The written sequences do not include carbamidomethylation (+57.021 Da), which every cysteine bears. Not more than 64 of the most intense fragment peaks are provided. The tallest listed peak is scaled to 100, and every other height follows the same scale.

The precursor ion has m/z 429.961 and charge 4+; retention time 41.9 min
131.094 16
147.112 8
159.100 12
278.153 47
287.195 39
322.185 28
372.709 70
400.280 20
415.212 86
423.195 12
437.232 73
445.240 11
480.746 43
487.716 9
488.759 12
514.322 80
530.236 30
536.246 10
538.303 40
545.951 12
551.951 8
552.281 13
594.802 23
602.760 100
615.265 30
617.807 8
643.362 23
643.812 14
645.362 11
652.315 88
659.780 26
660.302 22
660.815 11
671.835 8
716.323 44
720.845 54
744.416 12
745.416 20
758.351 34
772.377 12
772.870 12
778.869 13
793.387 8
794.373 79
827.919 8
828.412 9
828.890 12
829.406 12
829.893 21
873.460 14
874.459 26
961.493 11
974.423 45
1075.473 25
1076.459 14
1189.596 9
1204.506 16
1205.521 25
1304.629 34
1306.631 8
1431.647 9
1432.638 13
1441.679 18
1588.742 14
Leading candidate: IM(ox)HDEVSETENIRK (0.99)
Theoretical neutral mass: 1715.8148 Da | From protein: Ras-specific guanine nucleotide-releasing factor 1 (Rasgrf1, P27671) | Species: Mus musculus | Measured neutral mass: 1715.815 Da | Order not fixed by the main ion series: I1-M2, E5-V6
Assigned peaks: 131.094 = z1, 147.112 = y1, 278.153 = c2, 287.195 = z2, 322.185 = z5^2+, 372.709 = z6^2+, 400.280 = z3, 415.212 = c3, 423.195 = c7^2+, 437.232 = z7^2+, 480.746 = z8^2+, 487.716 = c8^2+, 514.322 = z4, 530.236 = c4, 594.802 = z10^2+, 602.760 = c10^2+, 643.362 = z5, 652.315 = z11^2+, 659.780 = c11^2+, 716.323 = c12^2+, 720.845 = z12^2+, 744.416 = z6, 745.416 = z6+H, 758.351 = c6, 794.373 = c13^2+, 873.460 = z7, 874.459 = z7+H, 961.493 = z8+H, 974.423 = c8, 1075.473 = c9, 1204.506 = c10, 1304.629 = z11+H, 1431.647 = c12, 1432.638 = c12 M+1

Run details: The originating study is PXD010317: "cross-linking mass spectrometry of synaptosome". The sample comes from Mus musculus. Sample details: run type: fraction series; strain: C57BL/6; material: hippocampus; extract: synaptosome fraction; treatment: DSSO cross-linking; fraction: SCX fraction 19. Protease used: trypsin. Instrument and fragmentation method: LTQ Orbitrap Elite, ETD.